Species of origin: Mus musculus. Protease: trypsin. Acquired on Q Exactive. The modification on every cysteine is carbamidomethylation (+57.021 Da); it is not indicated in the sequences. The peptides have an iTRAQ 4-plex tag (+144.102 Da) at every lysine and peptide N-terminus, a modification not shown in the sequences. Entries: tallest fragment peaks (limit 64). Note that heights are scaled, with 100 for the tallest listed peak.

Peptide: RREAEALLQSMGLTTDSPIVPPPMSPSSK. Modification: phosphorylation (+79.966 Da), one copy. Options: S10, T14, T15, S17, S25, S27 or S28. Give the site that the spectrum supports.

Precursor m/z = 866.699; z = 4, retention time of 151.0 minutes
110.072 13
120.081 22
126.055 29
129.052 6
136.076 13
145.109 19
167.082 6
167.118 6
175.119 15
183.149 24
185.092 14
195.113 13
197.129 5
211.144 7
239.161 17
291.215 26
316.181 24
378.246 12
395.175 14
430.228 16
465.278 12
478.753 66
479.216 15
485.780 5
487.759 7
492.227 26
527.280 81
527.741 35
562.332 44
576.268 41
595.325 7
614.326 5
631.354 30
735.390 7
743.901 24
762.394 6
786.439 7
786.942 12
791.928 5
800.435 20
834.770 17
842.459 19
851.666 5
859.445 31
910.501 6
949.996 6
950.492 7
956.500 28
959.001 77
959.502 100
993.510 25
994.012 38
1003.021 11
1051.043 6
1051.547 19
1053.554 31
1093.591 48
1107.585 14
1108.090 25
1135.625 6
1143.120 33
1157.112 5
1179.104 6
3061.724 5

Fits S25, not S27: y3 at 465.278 and y4 at 562.332. There is a fit between y2 at 378.246, y3 at 465.278 and y4 at 562.332 and S25, and none between y2 at 378.246, y3 at 465.278 and y4 at 562.332 and S28. Putting the modification on S25 matches y7^2 at 479.216, y8^2 at 527.741 and y9^2 at 576.268; putting it on S17 does not. The location is S25: RREAEALLQSMGLTTDSPIVPPPMS[Phospho]PSSK.

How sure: secure
Peak assignments:
145.109 cleaved tag
167.082 SP-H2O internal
167.118 PP-CO internal
183.149 PI-CO internal
185.092 SP internal
195.113 PP internal
197.129 VP internal
211.144 PI internal
291.215 y1
316.181 y5-H3PO4^2
378.246 y2
430.228 y7-H3PO4^2
465.278 y3
478.753 y8-H3PO4^2
479.216 y7^2
485.780 b7^2
527.280 y9-H3PO4^2
527.741 y8^2
562.332 y4
576.268 y9^2
631.354 y5-H3PO4
735.390 b12-NH3^2
743.901 b12^2
762.394 y6-H3PO4
786.439 b5
791.928 b13-NH3^2
800.435 b13^2
842.459 b14-NH3^2
859.445 y7-H3PO4
949.996 b16-H2O^2
950.492 b16-NH3^2
956.500 y8-H3PO4
959.001 b16^2
959.502 b16^2 iso1
993.510 b17-H2O^2
994.012 b17-NH3^2
1051.043 b18^2
1053.554 y9-H3PO4
1107.585 b19^2
1108.090 b19^2 iso1
1157.112 b20^2